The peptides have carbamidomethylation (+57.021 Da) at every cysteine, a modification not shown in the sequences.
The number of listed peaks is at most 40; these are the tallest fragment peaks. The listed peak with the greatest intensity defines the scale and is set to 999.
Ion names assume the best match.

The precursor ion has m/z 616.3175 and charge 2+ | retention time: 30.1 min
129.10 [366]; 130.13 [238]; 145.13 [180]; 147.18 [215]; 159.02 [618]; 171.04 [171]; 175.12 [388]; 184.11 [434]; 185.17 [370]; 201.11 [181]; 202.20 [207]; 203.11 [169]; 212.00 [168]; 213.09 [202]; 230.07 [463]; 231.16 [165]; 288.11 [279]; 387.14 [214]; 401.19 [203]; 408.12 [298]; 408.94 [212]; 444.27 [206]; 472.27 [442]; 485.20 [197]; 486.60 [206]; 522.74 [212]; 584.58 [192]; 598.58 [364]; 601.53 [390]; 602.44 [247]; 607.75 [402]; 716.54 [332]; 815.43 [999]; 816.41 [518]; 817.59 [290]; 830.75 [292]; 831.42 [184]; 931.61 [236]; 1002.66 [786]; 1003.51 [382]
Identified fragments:
y1	175.12
y2	288.11
y3	401.19
y4	472.27
y5	601.53
y6	716.54
y7	830.75
y8	931.61
y9	1002.66
b2	230.07
b8	831.42
b2-NH3	213.09
a2	202.20
p-H2O^2	607.75
y9+i	1003.51
Suggested sequence: QTATNDEALIR [high]
Mods: none
Calculated mass: 1230.6204 Da
Matched intensity: 41%
Cleavages seen: 9 of 10
Protein: beta-fructofuranosidase (FOXG_14383, A0A0J9W0M6)
Protein positions: 132-142
Organism: Fusarium oxysporum
Neutral mass: 1230.620 Da

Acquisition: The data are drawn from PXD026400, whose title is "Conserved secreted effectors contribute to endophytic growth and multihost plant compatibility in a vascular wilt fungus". The sample is from Fusarium oxysporum f. sp. lycopersici 4287. Digestion enzyme: trypsin. The measurements were made on LTQ Orbitrap Elite. Fragment tolerance: 0.5 m/z.